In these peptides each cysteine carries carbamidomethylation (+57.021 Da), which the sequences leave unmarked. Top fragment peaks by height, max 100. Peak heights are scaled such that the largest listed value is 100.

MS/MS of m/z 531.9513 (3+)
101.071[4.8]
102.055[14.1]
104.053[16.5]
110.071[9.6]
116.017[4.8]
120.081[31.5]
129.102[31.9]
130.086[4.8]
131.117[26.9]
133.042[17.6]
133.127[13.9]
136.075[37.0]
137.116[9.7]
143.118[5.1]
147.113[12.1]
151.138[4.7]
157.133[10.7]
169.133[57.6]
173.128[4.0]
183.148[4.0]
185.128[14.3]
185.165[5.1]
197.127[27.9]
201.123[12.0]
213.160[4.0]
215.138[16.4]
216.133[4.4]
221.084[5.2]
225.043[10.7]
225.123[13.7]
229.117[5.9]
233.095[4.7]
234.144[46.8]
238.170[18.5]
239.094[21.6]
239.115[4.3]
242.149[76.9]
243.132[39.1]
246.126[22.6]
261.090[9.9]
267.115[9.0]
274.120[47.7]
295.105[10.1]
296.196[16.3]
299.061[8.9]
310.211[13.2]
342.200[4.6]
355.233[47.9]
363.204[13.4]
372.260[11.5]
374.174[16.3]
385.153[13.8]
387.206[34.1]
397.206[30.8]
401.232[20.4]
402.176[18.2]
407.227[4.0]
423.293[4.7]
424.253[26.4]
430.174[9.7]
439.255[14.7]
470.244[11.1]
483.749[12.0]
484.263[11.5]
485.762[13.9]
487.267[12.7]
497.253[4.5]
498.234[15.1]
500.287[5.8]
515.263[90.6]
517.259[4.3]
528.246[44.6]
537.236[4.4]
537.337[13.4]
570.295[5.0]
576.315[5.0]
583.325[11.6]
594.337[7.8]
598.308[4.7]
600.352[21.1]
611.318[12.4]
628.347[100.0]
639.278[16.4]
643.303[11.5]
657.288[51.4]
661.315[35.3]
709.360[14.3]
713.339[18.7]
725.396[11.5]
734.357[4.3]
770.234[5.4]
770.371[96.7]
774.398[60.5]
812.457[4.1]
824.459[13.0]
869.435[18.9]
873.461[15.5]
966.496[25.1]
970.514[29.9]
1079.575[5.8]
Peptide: LQLCLPVLEMYSK
Probability correct: 99%
Not ruled out: nothing close
Modified residues: only the fixed ones
Calculated monoisotopic mass: 1592.8306 Da
Mass error: +0.9 ppm
Share of listed intensity explained: 67%
Bond coverage: 11 of 12
Protein's organism: Homo sapiens
Precursor neutral mass: 1592.832 Da
Peak assignments:
Q immonium 101.071
E immonium 102.055
M immonium 104.053
y1-H2O 129.102
y1-NH3 130.086
C(cam) immonium 133.042
Y immonium 136.075
y1 147.113
internal PV-CO 169.133
internal VL-CO 185.165
internal PV 197.127
internal VL 213.160
internal LE-CO 215.138
y2-H2O 216.133
b2-NH3 225.123
internal EM-CO 233.095
y2 234.144
b2 242.149
internal LE 243.132
internal LC-CO 246.126
internal EM 261.090
internal LC 274.120
internal LPV 310.211
internal VLE 342.200
b3 355.233
internal LEM 374.174
internal LCL 387.206
y3 397.206
internal QLC 402.176
internal LPVL 423.293
internal PVLE 439.255
internal CLPV 470.244
y8²⁺ 483.749
a4 487.267
b4-H2O 497.253
b4-NH3 498.234
b4 515.263
y4 528.246
internal LEMY 537.236
internal PVLEM 570.295
a5 600.352
b5-NH3 611.318
b5 628.347
y5-H2O 639.278
y5 657.288
b6 725.396
y6 770.371
b7 824.459
y7 869.435
y8 966.496
y9 1079.575

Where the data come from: In terms of species, the sample is from Homo sapiens. The sample: extract: whole proteome; method: triplex SILAC (light/medium/heavy), basic reversed-phase fractionation, Q Exactive; silac mix: light lenalidomide 1 uM, medium lenalidomide 10 uM, heavy DMSO; fraction: 07. The proteins underwent trypsin digestion. Peptides were fragmented with HCD.